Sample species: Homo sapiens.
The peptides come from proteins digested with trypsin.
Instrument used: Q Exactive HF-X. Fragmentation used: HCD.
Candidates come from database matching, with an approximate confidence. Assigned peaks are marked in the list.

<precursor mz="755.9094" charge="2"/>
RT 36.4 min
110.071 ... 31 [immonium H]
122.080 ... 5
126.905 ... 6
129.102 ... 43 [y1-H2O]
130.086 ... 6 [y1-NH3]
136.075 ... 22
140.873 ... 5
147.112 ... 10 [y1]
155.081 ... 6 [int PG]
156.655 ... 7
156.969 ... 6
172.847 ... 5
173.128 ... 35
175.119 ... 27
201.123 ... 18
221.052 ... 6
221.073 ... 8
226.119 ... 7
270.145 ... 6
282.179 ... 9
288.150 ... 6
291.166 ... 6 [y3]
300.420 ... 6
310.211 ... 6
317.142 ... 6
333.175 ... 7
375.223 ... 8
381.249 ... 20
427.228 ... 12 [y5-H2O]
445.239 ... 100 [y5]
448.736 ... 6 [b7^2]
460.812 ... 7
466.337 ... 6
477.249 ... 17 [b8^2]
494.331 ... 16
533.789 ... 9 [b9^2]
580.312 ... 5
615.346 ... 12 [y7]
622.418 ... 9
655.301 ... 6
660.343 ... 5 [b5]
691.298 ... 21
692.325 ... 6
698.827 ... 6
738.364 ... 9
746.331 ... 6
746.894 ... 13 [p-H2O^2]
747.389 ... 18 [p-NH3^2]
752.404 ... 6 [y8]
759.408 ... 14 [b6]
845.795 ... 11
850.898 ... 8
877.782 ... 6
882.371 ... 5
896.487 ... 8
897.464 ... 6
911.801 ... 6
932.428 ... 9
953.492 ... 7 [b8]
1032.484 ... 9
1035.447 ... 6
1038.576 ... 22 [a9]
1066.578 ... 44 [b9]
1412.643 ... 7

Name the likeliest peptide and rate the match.
* NRELFVHGLPGSGK, very strong